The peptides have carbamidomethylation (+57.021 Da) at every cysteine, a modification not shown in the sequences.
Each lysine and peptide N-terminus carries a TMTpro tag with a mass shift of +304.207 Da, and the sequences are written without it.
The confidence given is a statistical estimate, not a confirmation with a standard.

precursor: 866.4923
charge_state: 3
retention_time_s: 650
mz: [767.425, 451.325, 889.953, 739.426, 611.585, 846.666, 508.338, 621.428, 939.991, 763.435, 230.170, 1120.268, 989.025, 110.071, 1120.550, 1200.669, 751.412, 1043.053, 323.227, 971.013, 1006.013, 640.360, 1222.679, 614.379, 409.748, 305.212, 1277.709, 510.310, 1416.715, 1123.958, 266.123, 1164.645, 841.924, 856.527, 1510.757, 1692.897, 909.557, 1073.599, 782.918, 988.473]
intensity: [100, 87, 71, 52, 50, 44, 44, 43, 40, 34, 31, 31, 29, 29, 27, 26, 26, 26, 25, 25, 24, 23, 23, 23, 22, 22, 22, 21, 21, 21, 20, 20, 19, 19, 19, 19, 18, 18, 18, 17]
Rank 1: FSTVFKDDDDVVIGK
Confidence: high, 99%
Modifications: only the fixed ones; Precursor error: -0.7 ppm; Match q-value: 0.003; From protein: Actin-related protein 2/3 complex subunit 2 (ARPC2, O15144); Location: 165-179; Order taken from the database: S2-T3, F5-D7
Peak annotations: [(305.212, "cleaved tag"), (451.325, "y1"), (508.338, "y2"), (621.428, "y3"), (640.360, "b3"), (739.426, "b4"), (889.953, "b10^2"), (989.025, "b12^2"), (1073.599, "y14^2"), (1164.645, "y8")]

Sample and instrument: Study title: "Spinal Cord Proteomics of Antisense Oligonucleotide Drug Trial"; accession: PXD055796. This one is from Homo sapiens. Sample details: run type: fraction series; material: spinal cord tissue; extract: high-pH reversed-phase peptide fraction; fraction: 05. For digestion, trypsin was used. The instrument was Orbitrap Astral, and the fragmentation method was HCD.